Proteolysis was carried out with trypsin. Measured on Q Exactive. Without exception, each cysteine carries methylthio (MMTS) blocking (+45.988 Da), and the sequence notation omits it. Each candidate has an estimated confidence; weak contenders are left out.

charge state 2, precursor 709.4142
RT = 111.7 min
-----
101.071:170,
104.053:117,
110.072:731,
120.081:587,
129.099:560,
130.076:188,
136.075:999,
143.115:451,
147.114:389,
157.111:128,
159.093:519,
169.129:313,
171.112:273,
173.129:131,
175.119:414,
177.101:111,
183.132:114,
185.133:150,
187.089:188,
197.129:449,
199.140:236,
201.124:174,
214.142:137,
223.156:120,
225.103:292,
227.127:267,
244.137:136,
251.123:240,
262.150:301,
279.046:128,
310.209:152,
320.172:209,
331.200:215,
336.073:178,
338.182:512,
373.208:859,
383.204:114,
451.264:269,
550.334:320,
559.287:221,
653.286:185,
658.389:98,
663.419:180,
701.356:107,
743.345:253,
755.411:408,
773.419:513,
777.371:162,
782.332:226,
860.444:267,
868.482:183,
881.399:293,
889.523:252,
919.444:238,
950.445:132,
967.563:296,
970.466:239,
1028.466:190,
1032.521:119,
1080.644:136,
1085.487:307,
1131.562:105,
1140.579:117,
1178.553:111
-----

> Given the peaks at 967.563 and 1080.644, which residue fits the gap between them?
Difference 113.081, in line with leucine or isoleucine (L/I) (residue mass 113.084).

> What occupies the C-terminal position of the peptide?
It is lysine (K).

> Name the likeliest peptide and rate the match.
1. ISHLVLPVWPEK (confidence 99%)

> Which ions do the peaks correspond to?
* 147.114 = y1
* 373.208 = y3
* 559.287 = y4
* 755.411 = y6
* 868.482 = y7
* 967.563 = y8
* 1080.644 = y9
* 201.124 = b2
* 338.182 = b3
* 451.264 = b4
* 550.334 = b5
* 663.419 = b6
* 320.172 = b3-H2O
* 173.129 = a2
* 110.072 = imm. H
* 159.093 = imm. W

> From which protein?
Torsin-1A-interacting protein 1 (TOR1AIP1, A0A8V0YFE8), residues 387 to 398.

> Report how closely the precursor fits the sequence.
The error is +0.7 ppm, given a calculated m/z of 709.4137.

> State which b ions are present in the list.
b2, b3, b4, b5 and b6.